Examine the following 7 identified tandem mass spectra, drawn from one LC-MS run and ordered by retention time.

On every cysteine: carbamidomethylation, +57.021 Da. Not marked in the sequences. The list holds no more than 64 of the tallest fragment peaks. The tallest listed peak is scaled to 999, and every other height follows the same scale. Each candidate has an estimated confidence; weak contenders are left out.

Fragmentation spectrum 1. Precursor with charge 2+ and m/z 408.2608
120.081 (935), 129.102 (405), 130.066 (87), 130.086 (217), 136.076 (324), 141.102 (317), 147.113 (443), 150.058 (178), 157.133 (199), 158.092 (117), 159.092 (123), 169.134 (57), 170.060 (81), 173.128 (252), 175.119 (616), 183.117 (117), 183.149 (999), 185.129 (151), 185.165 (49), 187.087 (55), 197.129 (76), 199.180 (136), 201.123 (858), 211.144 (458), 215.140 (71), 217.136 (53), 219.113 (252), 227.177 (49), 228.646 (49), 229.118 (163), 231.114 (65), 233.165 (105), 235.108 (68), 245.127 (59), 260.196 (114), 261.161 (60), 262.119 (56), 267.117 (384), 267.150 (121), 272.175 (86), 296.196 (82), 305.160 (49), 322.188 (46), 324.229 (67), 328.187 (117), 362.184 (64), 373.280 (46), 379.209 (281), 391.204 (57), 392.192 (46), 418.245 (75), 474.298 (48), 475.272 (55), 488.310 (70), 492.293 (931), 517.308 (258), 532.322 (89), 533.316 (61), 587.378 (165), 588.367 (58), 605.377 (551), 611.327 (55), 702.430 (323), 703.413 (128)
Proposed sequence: LPILGFR
Match confidence: very high
Other contenders: none
Modifications: none
Theoretical neutral mass: 814.5065 Da
Explained intensity: 45%
Neutral mass: 814.507 Da
Residues whose order the peaks leave open: none
What each peak is:
120.081 935 F immonium
129.102 405 ?
130.066 87 ?
130.086 217 ?
136.076 324 ?
141.102 317 ?
147.113 443 ?
150.058 178 ?
157.133 199 ?
158.092 117 y1-NH3
159.092 123 ?
169.134 57 ?
170.060 81 ?
173.128 252 ?
175.119 616 y1
183.117 117 ?
183.149 999 a2
185.129 151 ?
185.165 49 ?
187.087 55 ?
197.129 76 ?
199.180 136 IL-CO internal
201.123 858 ?
211.144 458 b2
215.140 71 ?
217.136 53 ?
219.113 252 ?
227.177 49 IL internal
228.646 49 ?
229.118 163 ?
231.114 65 ?
233.165 105 ?
235.108 68 ?
245.127 59 ?
260.196 114 ?
261.161 60 ?
262.119 56 ?
267.117 384 ?
267.150 121 ?
272.175 86 ?
296.196 82 ?
305.160 49 y2-NH3
322.188 46 y2
324.229 67 b3
328.187 117 ?
362.184 64 y3-NH3
373.280 46 ?
379.209 281 y3
391.204 57 ?
392.192 46 ?
418.245 75 ?
474.298 48 ?
475.272 55 y4-NH3
488.310 70 ?
492.293 931 y4
517.308 258 ?
532.322 89 ?
533.316 61 ?
587.378 165 ?
588.367 58 ?
605.377 551 y5
611.327 55 ?
702.430 323 y6
703.413 128 ?

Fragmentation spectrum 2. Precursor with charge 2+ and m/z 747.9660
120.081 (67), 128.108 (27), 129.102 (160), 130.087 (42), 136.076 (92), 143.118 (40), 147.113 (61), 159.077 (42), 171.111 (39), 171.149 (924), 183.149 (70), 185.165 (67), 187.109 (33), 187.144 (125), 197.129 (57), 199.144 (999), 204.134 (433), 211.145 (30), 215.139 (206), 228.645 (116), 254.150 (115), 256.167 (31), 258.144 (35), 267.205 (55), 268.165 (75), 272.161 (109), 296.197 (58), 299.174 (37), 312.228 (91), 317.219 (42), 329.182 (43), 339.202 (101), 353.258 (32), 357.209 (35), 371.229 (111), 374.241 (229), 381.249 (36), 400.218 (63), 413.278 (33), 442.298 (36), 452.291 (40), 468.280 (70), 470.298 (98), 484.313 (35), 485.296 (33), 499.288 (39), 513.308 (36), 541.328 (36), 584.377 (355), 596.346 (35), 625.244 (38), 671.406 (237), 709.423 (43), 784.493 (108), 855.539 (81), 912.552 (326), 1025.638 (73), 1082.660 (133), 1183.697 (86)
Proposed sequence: VVITGLGAISPIGIGK
Match confidence: very high
Other contenders: none
Modifications: none
Theoretical neutral mass: 1493.9181 Da
Explained intensity: 83%
Neutral mass: 1493.917 Da
Residues whose order the peaks leave open: P11-I12
What each peak is:
120.081 67 ?
128.108 27 ?
129.102 160 y1-H2O
130.087 42 y1-NH3
136.076 92 ?
143.118 40 GL-CO internal
147.113 61 y1
159.077 42 TG internal
171.111 39 GL internal
171.149 924 a2
183.149 70 PI-CO internal
185.165 67 ?
187.109 33 y2-NH3
187.144 125 IT-CO internal
197.129 57 IT-H2O internal
199.144 999 b2
204.134 433 y2
211.145 30 PI internal
215.139 206 IT internal
228.645 116 ?
254.150 115 ITG-H2O internal
256.167 31 ?
258.144 35 ?
267.205 55 ?
268.165 75 PIG internal
272.161 109 ITG internal
296.197 58 ?
299.174 37 GLGA internal
312.228 91 b3
317.219 42 y3
329.182 43 TGLG internal
339.202 101 ?
353.258 32 ?
357.209 35 y4-NH3
371.229 111 VITG internal
374.241 229 y4
381.249 36 PIGI internal
400.218 63 ?
413.278 33 b4
442.298 36 ?
452.291 40 b5-H2O
468.280 70 ?
470.298 98 b5
484.313 35 ?
485.296 33 ?
499.288 39 ?
513.308 36 ?
541.328 36 ?
584.377 355 y6
596.346 35 ?
625.244 38 ?
671.406 237 y7
709.423 43 ?
784.493 108 y8
855.539 81 y9
912.552 326 y10
1025.638 73 y11
1082.660 133 y12
1183.697 86 y13

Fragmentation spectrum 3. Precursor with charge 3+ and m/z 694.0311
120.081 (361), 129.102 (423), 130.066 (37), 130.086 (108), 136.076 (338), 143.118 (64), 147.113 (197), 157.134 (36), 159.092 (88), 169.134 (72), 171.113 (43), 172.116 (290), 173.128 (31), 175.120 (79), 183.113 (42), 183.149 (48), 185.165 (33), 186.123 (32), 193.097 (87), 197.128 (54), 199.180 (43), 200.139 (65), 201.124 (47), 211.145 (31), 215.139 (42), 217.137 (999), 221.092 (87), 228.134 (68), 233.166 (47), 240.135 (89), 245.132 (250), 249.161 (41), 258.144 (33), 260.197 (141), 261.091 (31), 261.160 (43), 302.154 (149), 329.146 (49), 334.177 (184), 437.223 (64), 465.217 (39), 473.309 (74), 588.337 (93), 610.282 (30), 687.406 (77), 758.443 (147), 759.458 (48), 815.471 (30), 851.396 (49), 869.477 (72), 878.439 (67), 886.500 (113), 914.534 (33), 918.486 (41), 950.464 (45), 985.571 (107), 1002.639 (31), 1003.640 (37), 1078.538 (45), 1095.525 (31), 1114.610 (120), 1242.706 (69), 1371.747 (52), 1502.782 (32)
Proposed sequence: MLGYLMEKEVQAVDNVLK
Match confidence: very high
Other contenders: none
Modifications: none
Theoretical neutral mass: 2079.0744 Da
Explained intensity: 70%
Neutral mass: 2079.071 Da
Residues whose order the peaks leave open: M1-L2, N15-V16
What each peak is:
120.081 361 ?
129.102 423 y1-H2O
130.066 37 ?
130.086 108 y1-NH3
136.076 338 Y immonium
143.118 64 LG-CO internal
147.113 197 y1
157.134 36 ?
159.092 88 ?
169.134 72 ?
171.113 43 LG internal
172.116 290 ?
173.128 31 ?
175.120 79 ?
183.113 42 ?
183.149 48 ?
185.165 33 ?
186.123 32 ?
193.097 87 GY-CO internal
197.128 54 ?
199.180 43 ?
200.139 65 VQ-CO internal
201.124 47 ?
211.145 31 ?
215.139 42 ?
217.137 999 a2
221.092 87 GY internal
228.134 68 VQ internal
233.166 47 ?
240.135 89 EK-H2O internal
245.132 250 b2
249.161 41 ?
258.144 33 EK internal
260.197 141 y2
261.091 31 ME internal
261.160 43 ?
302.154 149 b3
329.146 49 VDN internal
334.177 184 LGY internal
437.223 64 a4
465.217 39 b4
473.309 74 y4
588.337 93 y5
610.282 30 ?
687.406 77 y6
758.443 147 y7
759.458 48 ?
815.471 30 ?
851.396 49 ?
869.477 72 y8-NH3
878.439 67 ?
886.500 113 y8
914.534 33 ?
918.486 41 y16++
950.464 45 ?
985.571 107 y9
1002.639 31 ?
1003.640 37 ?
1078.538 45 ?
1095.525 31 b9
1114.610 120 y10
1242.706 69 y11
1371.747 52 y12
1502.782 32 y13

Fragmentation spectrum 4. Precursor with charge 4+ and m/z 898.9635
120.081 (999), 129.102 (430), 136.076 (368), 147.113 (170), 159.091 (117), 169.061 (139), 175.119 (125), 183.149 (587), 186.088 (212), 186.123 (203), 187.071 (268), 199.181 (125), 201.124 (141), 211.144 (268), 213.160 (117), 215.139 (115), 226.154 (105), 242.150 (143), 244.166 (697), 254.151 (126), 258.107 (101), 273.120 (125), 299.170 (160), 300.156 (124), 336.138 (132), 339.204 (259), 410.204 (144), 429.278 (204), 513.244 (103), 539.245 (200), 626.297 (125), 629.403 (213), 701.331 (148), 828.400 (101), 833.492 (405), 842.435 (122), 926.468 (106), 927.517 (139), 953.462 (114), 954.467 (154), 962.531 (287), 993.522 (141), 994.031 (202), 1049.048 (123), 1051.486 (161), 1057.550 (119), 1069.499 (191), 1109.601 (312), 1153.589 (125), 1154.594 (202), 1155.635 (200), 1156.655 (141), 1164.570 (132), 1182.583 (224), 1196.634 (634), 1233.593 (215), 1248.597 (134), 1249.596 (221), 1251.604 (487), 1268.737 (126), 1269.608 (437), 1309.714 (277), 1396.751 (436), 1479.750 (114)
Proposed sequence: EGLQEIFHDISPIQGFTGNLSLSFEGFSLGKPK
Match confidence: very high
Other contenders: none
Modifications: none
Theoretical neutral mass: 3591.8249 Da
Explained intensity: 76%
Neutral mass: 3591.825 Da
Residues whose order the peaks leave open: E1-G2, Q4-H8, P12-I13, G15-L20, G26-F27, S28-L29, G30-K31
What each peak is:
120.081 999 F immonium
129.102 430 y1-H2O
136.076 368 ?
147.113 170 y1
159.091 117 ?
169.061 139 b2-H2O
175.119 125 ?
183.149 587 PI-CO internal
186.088 212 QG internal
186.123 203 GK internal
187.071 268 b2
199.181 125 ?
201.124 141 IS internal
211.144 268 PI internal
213.160 117 ?
215.139 115 ?
226.154 105 y2-H2O
242.150 143 LQ internal
244.166 697 y2
254.151 126 ?
258.107 101 QE internal
273.120 125 TGN internal
299.170 160 GLQ internal
300.156 124 b3
336.138 132 ?
339.204 259 PIQ internal
410.204 144 b4-H2O
429.278 204 y4
513.244 103 IFHD internal
539.245 200 b5-H2O
626.297 125 ?
629.403 213 y6
701.331 148 ?
828.400 101 ?
833.492 405 y8
842.435 122 ?
926.468 106 a8
927.517 139 ?
953.462 114 ?
954.467 154 b8
962.531 287 y9
993.522 141 y19++
994.031 202 y19++ isotope
1049.048 123 ?
1051.486 161 b9-H2O
1057.550 119 y20++
1069.499 191 b9
1109.601 312 y10
1153.589 125 ?
1154.594 202 ?
1155.635 200 ?
1156.655 141 ?
1164.570 132 b10-H2O
1182.583 224 b10
1196.634 634 y11
1233.593 215 ?
1248.597 134 ?
1249.596 221 ?
1251.604 487 b11-H2O
1268.737 126 ?
1269.608 437 b11
1309.714 277 y12
1396.751 436 y13
1479.750 114 b13

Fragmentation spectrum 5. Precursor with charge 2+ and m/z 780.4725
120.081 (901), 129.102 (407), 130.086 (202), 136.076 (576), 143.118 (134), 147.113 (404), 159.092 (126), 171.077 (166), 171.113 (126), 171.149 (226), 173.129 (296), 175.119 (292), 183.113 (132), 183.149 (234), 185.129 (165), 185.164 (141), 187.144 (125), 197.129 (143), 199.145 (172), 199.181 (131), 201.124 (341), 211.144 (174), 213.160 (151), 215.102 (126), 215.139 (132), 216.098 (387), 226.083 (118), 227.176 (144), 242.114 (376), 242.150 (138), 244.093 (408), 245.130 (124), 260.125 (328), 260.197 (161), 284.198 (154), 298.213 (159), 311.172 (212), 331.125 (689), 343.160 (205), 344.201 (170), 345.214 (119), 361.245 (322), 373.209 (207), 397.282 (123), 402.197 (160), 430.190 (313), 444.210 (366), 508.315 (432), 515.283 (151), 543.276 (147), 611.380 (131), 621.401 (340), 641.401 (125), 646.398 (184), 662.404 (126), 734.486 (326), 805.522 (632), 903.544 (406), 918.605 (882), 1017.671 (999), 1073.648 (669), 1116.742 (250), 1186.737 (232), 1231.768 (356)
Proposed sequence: ISQDVVLALLFTLK
Match confidence: very high
Other contenders: none
Modifications: none
Theoretical neutral mass: 1558.9334 Da
Explained intensity: 68%
Neutral mass: 1558.930 Da
Residues whose order the peaks leave open: I1-S2
What each peak is:
120.081 901 F immonium
129.102 407 y1-H2O
130.086 202 y1-NH3
136.076 576 ?
143.118 134 ?
147.113 404 y1
159.092 126 ?
171.077 166 ?
171.113 126 ?
171.149 226 VV-CO internal
173.129 296 a2
175.119 292 ?
183.113 132 b2-H2O
183.149 234 ?
185.129 165 LA internal
185.164 141 VL-CO internal
187.144 125 TL-CO internal
197.129 143 TL-H2O internal
199.145 172 VV internal
199.181 131 LL-CO internal
201.124 341 b2
211.144 174 ?
213.160 151 VL internal
215.102 126 DV internal
215.139 132 TL internal
216.098 387 SQ internal
226.083 118 ?
227.176 144 LL internal
242.114 376 ?
242.150 138 ?
244.093 408 QD internal
245.130 124 ?
260.125 328 ?
260.197 161 y2
284.198 154 VLA internal
298.213 159 LAL internal
311.172 212 b3-H2O
331.125 689 SQD internal
343.160 205 QDV internal
344.201 170 ?
345.214 119 ?
361.245 322 y3
373.209 207 ?
397.282 123 VLAL internal
402.197 160 ?
430.190 313 ?
444.210 366 b4
508.315 432 y4
515.283 151 a5
543.276 147 b5
611.380 131 ?
621.401 340 y5
641.401 125 ?
646.398 184 ?
662.404 126 ?
734.486 326 y6
805.522 632 y7
903.544 406 ?
918.605 882 y8
1017.671 999 y9
1073.648 669 ?
1116.742 250 y10
1186.737 232 ?
1231.768 356 y11

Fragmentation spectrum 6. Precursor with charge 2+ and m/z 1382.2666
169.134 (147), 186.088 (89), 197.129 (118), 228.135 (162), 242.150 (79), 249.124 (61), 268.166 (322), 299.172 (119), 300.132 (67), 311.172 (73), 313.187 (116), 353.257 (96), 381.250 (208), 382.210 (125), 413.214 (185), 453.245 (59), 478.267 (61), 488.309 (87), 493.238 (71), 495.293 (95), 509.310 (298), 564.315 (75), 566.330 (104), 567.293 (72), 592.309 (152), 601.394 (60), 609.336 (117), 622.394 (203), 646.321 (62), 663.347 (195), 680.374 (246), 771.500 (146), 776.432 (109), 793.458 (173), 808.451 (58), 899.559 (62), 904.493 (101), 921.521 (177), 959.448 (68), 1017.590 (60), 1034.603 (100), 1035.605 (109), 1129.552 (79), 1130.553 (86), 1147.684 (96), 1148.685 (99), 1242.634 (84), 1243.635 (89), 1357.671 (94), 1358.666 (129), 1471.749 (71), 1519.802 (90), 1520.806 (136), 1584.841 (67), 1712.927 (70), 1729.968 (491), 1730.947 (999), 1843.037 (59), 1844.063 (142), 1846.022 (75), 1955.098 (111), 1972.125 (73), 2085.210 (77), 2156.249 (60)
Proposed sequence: LNANPVAIQIPIGAEDTFQGLIDLIK
Match confidence: very high
Other contenders: none
Modifications: none
Theoretical neutral mass: 2762.5218 Da
Explained intensity: 53%
Neutral mass: 2762.519 Da
Residues whose order the peaks leave open: L1-N2, P5-V6, P11-I12, G13-D16, T17-F18, G20-L21, D23-K26
What each peak is:
169.134 147 ?
186.088 89 ?
197.129 118 ?
228.135 162 b2
242.150 79 IGA internal
249.124 61 ?
268.166 322 PVA internal
299.172 119 b3
300.132 67 NAN internal
311.172 73 NPV internal
313.187 116 AIQ internal
353.257 96 ?
381.250 208 PVAI internal
382.210 125 ANPV internal
413.214 185 b4
453.245 59 ?
478.267 61 ?
488.309 87 y4
493.238 71 b5-NH3
495.293 95 ?
509.310 298 PVAIQ internal
564.315 75 ?
566.330 104 ?
567.293 72 ?
592.309 152 b6-NH3
601.394 60 y5
609.336 117 b6
622.394 203 PVAIQI internal
646.321 62 ?
663.347 195 b7-NH3
680.374 246 b7
771.500 146 y7
776.432 109 b8-NH3
793.458 173 b8
808.451 58 ?
899.559 62 y8
904.493 101 b9-NH3
921.521 177 b9
959.448 68 ?
1017.590 60 ?
1034.603 100 b10
1035.605 109 b10 isotope
1129.552 79 ?
1130.553 86 ?
1147.684 96 y10
1148.685 99 y10 isotope
1242.634 84 ?
1243.635 89 ?
1357.671 94 ?
1358.666 129 ?
1471.749 71 ?
1519.802 90 y14
1520.806 136 y14 isotope
1584.841 67 ?
1712.927 70 y16-NH3
1729.968 491 ?
1730.947 999 ?
1843.037 59 y17
1844.063 142 ?
1846.022 75 ?
1955.098 111 ?
1972.125 73 ?
2085.210 77 ?
2156.249 60 ?

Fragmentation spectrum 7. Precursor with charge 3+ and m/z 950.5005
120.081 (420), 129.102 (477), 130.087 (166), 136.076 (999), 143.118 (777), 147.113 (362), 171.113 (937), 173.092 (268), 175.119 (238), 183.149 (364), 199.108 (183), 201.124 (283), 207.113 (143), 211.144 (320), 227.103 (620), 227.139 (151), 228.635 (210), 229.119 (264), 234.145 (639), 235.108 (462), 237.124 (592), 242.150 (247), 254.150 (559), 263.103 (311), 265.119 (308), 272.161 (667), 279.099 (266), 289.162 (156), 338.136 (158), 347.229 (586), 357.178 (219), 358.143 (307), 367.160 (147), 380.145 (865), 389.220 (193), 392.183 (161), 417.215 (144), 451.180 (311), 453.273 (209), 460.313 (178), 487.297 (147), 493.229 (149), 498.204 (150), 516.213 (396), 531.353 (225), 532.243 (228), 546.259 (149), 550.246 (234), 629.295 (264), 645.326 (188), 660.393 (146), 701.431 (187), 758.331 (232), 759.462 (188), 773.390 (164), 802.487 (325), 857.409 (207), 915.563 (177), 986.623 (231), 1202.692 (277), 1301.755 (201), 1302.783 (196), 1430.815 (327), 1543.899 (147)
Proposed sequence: VATYDLQPEMSAIEVTDKVVEAILSK
Match confidence: very high
Other contenders: none
Modifications: none
Theoretical neutral mass: 2848.4780 Da
Explained intensity: 74%
Neutral mass: 2848.480 Da
Residues whose order the peaks leave open: V1-A2, Y4-D5, L6-A12, T16-D17, K18-V19
What each peak is:
120.081 420 ?
129.102 477 y1-H2O
130.087 166 y1-NH3
136.076 999 Y immonium
143.118 777 a2
147.113 362 y1
171.113 937 b2
173.092 268 AT internal
175.119 238 ?
183.149 364 ?
199.108 183 PE-CO internal
201.124 283 VT internal
207.113 143 ?
211.144 320 ?
227.103 620 PE internal
227.139 151 ?
228.635 210 ?
229.119 264 DL internal
234.145 639 y2
235.108 462 ?
237.124 592 TY-CO internal
242.150 247 LQ internal
254.150 559 b3-H2O
263.103 311 ?
265.119 308 TY internal
272.161 667 b3
279.099 266 YD internal
289.162 156 ?
338.136 158 ?
347.229 586 y3
357.178 219 DLQ internal
358.143 307 PEM internal
367.160 147 ?
380.145 865 TYD internal
389.220 193 ?
392.183 161 YDL internal
417.215 144 b4-H2O
451.180 311 ATYD internal
453.273 209 ?
460.313 178 y4
487.297 147 ?
493.229 149 TYDL internal
498.204 150 ?
516.213 396 PEMSA internal
531.353 225 y5
532.243 228 b5-H2O
546.259 149 ?
550.246 234 b5
629.295 264 PEMSAI internal
645.326 188 b6-H2O
660.393 146 y6
701.431 187 ?
758.331 232 ?
759.462 188 y7
773.390 164 b7-H2O
802.487 325 ?
857.409 207 ?
915.563 177 ?
986.623 231 y9
1202.692 277 y11
1301.755 201 y12
1302.783 196 ?
1430.815 327 y13
1543.899 147 y14

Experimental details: Digest: trypsin. Precursors were fragmented using HCD; instrument: Q Exactive HF.